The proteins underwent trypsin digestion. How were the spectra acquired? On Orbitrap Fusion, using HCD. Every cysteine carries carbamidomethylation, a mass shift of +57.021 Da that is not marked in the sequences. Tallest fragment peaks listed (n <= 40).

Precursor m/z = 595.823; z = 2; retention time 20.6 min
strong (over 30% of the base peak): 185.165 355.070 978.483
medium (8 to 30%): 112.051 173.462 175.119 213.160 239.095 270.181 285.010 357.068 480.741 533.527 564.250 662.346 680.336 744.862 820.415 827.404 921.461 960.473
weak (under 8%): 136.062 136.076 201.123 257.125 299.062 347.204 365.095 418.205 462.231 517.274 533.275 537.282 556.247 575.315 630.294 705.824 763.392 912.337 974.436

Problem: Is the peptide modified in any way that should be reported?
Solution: The answer is no.

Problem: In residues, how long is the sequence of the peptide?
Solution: A total of 12 residues.

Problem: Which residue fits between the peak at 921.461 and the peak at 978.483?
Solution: With a residue mass of 57.021, glycine (G) matches the gap of 57.022.

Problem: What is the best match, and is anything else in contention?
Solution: VIGTGTSLDTAR
ID confidence: 0.99
Other candidates: n/a

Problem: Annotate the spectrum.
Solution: 175.119 y1 | 347.204 y3 | 462.231 y4 | 575.315 y5 | 662.346 y6 | 763.392 y7 | 820.415 y8 | 921.461 y9 | 978.483 y10 | 213.160 b2 | 270.181 b3 | 960.473 y10-H2O | 480.741 y10-H2O 2+ | 537.282 y11-H2O 2+ | 185.165 a2 | 201.123 SL internal

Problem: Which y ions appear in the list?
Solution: y1, y3, y4, y5, y6, y7, y8, y9 and y10.

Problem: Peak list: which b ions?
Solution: b2 and b3.

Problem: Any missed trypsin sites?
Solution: Missed cleavages: none.